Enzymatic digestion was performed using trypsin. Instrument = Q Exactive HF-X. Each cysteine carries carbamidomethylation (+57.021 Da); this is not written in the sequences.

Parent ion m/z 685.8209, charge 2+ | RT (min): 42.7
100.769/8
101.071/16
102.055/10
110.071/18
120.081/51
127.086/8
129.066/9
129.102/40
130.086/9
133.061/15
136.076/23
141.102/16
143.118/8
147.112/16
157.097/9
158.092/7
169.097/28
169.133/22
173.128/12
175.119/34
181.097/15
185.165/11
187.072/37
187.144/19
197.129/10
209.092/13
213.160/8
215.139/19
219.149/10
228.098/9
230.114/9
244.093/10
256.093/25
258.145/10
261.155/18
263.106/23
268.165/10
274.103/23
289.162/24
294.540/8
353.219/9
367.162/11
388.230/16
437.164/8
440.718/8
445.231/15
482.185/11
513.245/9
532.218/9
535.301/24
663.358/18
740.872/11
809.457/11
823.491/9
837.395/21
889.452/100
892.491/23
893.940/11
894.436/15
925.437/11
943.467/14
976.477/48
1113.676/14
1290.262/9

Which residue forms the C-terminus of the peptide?
Arginine, symbol R.

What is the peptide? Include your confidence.
[Gln->pyro-Glu]-QPGESPEQFVNR
Chance of being right: 99%

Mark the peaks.
immonium Q 101.071; immonium E 102.055; immonium F 120.081; y1-NH3 158.092; y1 175.119; a2 181.097; b2 209.092; int(GES-H2O) 256.093; int(GES) 274.103; y2 289.162; y3 388.230; y7 2+ 445.231; b5 482.185; y4 535.301; y5 663.358; y7 889.452; y8 976.477

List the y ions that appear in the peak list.
y1, y2, y3, y4, y5, y7 and y8.

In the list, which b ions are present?
b2 and b5.